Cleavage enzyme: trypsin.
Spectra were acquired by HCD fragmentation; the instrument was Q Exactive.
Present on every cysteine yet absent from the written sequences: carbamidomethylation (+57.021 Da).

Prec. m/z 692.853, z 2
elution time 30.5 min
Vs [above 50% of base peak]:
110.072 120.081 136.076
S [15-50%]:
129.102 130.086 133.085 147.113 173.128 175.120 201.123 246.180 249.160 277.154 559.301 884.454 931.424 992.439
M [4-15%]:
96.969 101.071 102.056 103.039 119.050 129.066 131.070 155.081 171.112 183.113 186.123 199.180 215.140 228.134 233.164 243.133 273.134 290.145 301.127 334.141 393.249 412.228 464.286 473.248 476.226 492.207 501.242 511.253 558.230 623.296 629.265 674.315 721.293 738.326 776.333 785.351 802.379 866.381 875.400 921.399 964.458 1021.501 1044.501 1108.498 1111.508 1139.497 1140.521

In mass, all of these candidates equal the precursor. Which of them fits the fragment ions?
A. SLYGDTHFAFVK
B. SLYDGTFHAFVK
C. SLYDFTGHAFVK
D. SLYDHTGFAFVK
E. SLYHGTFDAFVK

Final answer: E, SLYHGTFDAFVK. The number of matched b and y ions is 10 for A, 10 for B, 10 for C, 10 for D and 12 for E.

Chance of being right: 90%
Peaks accounted for:
147.11	y1 +K
246.18	y2 +V
393.25	y3 +F
464.29	y4 +A
884.45	y8
1021.50	y9 +H
511.25	y9++
201.12	b2 +SL
501.24	b4 +YH
921.40	b8
992.44	b9 +A
1139.50	b10 +F
129.10	y1-H2O
130.09	y1-NH3
183.11	b2-H2O
173.13	a2
473.25	a4
1111.51	a10
249.16	internal-LY-CO
273.13	internal-YH-CO
277.15	internal-LY
301.13	internal-YH
110.07	Imm-H
120.08	Imm-F
136.08	Imm-Y